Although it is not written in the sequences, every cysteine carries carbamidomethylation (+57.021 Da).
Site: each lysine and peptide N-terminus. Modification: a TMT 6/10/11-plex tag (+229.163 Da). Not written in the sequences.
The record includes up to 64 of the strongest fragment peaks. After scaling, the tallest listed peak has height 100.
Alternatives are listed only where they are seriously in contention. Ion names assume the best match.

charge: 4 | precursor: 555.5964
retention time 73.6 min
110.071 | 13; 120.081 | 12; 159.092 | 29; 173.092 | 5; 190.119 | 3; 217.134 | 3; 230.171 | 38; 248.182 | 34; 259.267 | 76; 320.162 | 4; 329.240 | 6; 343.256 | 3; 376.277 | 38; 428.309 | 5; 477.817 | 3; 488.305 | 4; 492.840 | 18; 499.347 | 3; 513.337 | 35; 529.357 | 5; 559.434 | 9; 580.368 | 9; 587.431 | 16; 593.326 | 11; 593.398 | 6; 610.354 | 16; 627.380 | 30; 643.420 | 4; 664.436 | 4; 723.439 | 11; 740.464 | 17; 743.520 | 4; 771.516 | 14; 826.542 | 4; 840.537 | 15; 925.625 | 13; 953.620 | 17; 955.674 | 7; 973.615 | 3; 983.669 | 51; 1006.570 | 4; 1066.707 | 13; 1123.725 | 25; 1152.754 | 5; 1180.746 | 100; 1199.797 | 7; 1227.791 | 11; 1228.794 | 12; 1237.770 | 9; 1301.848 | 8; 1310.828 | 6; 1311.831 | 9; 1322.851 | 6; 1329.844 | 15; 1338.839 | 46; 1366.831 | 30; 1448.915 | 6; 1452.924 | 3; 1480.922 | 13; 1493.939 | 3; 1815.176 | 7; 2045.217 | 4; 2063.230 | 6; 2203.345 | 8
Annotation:
mz,ion
1180.746,b8
1338.839,a9
230.171,cleaved tag
376.277,y1
513.337,y2
1366.831,b9
627.380,y3
159.092,imm W
1123.725,b7
740.464,y4
953.620,b5
610.354,y3-NH3
587.431,b1
840.537,b4
771.516,b3
1066.707,b6
925.625,a5
110.071,imm H
723.439,y4-NH3
559.434,a1
1152.754,a8
743.520,a3
Ranking:
* KPSS(-h2o)ILGGWIINHK [favoured, 80%]
* KPS(-h2o)SILGGWIINHK [outside chance, 5%]
Source protein: Spore coat protein E (cotE, P14016) | Neutral mass: 2218.356 Da

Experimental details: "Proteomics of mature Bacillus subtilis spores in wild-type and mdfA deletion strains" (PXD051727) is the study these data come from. The sample analysed here came from Bacillus subtilis PY79. Conditions of this sample: strain: PY79; material: mature spores; extract: high pH reversed-phase peptide fraction; fraction: 8. Protein cleavage by trypsin. Acquisition was done on Orbitrap Fusion.